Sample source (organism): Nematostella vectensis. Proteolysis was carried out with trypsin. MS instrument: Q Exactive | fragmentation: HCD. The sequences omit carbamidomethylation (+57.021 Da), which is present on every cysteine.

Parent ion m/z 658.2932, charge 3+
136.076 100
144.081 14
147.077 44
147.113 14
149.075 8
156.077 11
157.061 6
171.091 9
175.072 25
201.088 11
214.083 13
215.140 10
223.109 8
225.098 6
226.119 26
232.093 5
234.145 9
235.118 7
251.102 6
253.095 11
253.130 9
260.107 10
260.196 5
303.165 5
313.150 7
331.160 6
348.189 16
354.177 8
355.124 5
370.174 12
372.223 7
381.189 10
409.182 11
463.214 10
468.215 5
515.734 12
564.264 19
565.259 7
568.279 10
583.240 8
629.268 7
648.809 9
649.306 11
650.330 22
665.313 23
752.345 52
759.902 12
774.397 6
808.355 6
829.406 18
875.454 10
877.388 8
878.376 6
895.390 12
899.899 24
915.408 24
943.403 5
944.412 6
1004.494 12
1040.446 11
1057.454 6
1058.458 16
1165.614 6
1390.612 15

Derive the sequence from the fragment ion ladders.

Since the precursor at m/z 658.2932 has charge 3+, its neutral mass is 1971.858 Da.

Reading from the C-terminal end, the y series starts at water plus a proton (19.018):
y1 147.113: +128.095 = K
y2 234.145: +87.032 = S
y3 348.189: +114.044 = N
y4 463.214: +115.025 = D
y5 564.264: +101.050 = T
y6 665.313: +101.049 = T
y7 752.345: +87.032 = S
y8 915.408: +163.063 = Y
y? 1390.612: +475.204 = a gap (residues unknown)
Subtract the last y ion from the whole peptide (MH+): 582.25 = a gap (residues unknown)

Stepping through the b ions from the N-terminus, beginning from a proton (1.007):
b2 175.072: +174.065 = a gap consistent with S + S
b3 232.093: +57.021 = G
b4 331.160: +99.067 = V
b6 583.240: +252.080 = a gap that may be D + H (this step gives no order)
b8 808.355: +225.115 = a gap that may be P + Q (this step gives no order)
b9 895.390: +87.035 = S
b10 1058.458: +163.068 = Y

That gives <gap 174.065>GV<gap 252.080><gap 225.115>SYYSTTDNSK; these steps do not settle the rest.

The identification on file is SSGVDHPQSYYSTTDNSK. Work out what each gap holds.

174.065 = SS (calculated 174.064)
252.080 = DH (calculated 252.086)
225.115 = PQ (calculated 225.111)
Total: 1971.845 Da calculated, 1971.858 Da from the precursor.

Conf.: almost certain, 99%
Peaks accounted for: Y immonium (136.08), a2 (147.08), y1 (147.11), b2-H2O (157.06), b2 (175.07), b3-H2O (214.08), y4-H2O(2+) (223.11), int DH-CO (225.10), int PQ (226.12), b3 (232.09), y2 (234.15), int HP (235.12), int SY (251.10), int DH (253.10), a4 (303.17), b4-H2O (313.15), b4 (331.16), y3 (348.19), int GVDH (409.18), y4 (463.21), y5 (564.26), b6 (583.24), y6 (665.31), y7 (752.35), b8 (808.36), b9-H2O (877.39), b9-NH3 (878.38), b9 (895.39), y16(2+) (899.90), y8 (915.41), y17(2+) (943.40), b10-H2O (1040.45), b10 (1058.46), y12 (1390.61)